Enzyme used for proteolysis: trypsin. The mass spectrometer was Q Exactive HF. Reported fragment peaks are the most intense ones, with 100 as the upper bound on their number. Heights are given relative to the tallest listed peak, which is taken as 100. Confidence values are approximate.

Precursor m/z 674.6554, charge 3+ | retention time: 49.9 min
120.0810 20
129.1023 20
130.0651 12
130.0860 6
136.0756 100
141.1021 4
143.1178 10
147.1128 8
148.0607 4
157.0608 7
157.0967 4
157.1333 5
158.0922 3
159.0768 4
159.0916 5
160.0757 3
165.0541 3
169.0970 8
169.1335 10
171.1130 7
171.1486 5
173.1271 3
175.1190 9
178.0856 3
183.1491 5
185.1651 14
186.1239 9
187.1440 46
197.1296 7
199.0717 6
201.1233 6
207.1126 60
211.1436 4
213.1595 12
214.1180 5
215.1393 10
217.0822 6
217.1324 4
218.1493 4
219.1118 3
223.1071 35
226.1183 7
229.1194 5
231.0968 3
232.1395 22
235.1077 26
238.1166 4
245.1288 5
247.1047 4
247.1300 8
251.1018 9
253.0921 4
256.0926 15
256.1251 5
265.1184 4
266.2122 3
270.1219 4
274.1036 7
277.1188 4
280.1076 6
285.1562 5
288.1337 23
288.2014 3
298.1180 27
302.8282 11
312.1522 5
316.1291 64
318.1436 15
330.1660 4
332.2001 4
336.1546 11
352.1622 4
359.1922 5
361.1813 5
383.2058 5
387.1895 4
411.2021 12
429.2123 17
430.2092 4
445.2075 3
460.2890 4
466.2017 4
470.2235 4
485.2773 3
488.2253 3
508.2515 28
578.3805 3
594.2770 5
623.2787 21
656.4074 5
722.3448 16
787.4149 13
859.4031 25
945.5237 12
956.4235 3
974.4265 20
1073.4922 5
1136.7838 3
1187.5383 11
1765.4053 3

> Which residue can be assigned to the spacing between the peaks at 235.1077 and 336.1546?
Between the peaks lies a gap of 101.0469, matching threonine (T), for which the residue mass is 101.0477.

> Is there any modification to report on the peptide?
No modification to report.

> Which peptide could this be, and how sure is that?
AYTIDTGINVDHVDFEGR, 99%

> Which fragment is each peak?
120.0810 (imm(F)) | 136.0756 (imm(Y)) | 158.0922 (y1-NH3) | 175.1190 (y1) | 207.1126 (a2) | 232.1395 (y2) | 235.1077 (b2) | 256.0926 (int(DTG-H2O)) | 274.1036 (int(DTG)) | 285.1562 (int(GIN)) | 312.1522 (int(TID-H2O)) | 318.1436 (b3-H2O) | 330.1660 (int(TID)) | 336.1546 (b3) | 352.1622 (int(VDH)) | 361.1813 (y3) | 387.1895 (int(IDTG)) | 430.2092 (y7²⁺) | 466.2017 (int(NVDH)) | 508.2515 (y4) | 594.2770 (y10²⁺) | 623.2787 (y5) | 722.3448 (b7) | 859.4031 (y7) | 956.4235 (y8-H2O) | 974.4265 (y8) | 1073.4922 (y9) | 1187.5383 (y10)

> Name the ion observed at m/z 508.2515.
m/z 508.2515 represents y4, namely the last 4 residues (FEGR), charge 1+.

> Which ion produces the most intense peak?
What appears at m/z 136.0756 is imm(Y), namely the immonium ion of tyrosine.

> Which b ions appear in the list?
b2, b3 and b7.

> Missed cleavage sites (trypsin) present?
It has none.